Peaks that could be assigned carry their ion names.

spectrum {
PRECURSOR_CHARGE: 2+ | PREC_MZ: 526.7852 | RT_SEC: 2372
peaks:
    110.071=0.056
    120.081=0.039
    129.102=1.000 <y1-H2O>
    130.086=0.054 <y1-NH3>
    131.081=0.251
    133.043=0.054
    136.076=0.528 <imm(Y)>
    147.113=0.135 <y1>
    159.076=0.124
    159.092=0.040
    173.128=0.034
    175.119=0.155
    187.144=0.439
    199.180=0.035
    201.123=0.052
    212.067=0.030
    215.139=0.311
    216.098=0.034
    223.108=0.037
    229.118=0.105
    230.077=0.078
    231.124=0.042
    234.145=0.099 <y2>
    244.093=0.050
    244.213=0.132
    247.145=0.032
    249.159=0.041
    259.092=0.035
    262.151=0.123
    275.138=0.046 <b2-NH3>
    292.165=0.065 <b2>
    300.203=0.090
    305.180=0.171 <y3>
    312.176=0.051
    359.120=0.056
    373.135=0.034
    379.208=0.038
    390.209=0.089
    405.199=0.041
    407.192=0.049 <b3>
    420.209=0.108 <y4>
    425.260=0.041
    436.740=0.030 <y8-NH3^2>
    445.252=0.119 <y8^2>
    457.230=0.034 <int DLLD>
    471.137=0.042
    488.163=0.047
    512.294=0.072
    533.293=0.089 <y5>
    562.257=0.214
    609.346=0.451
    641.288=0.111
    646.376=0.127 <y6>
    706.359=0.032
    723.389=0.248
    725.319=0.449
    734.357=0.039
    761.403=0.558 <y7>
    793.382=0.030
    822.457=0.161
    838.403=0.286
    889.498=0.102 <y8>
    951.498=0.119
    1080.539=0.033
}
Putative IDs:
1. YKDLLDASK	almost certain, 99%
Matched intensity: 39%; Bonds covered: 8 of 8; Neutral mass: 1051.556 Da; Order not shown by the fragments: none
Likely co-fragmented peptide: SAIDNEEVNPSLHR, 3+, precursor 527.59. Ions: b2 = 159.076, y1 = 175.119, y2 = 312.176, y3 = 425.260, y4 = 512.294, y5 = 609.346, y6 = 723.389, y7 = 822.457, y8 = 951.498, y9 = 1080.539

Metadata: Organism: Entamoeba histolytica HM-1:IMSS. Experimental condition: strain: HM-1:IMSS; material: trophozoites; genotype: empty vector (pEhEx-HA mock); treatment: DSP crosslinking; medium: BIS medium; extract: anti-HA co-immunoprecipitation eluate. Enzyme used for proteolysis: trypsin. The experiment used Orbitrap Fusion Lumos as its mass spectrometer.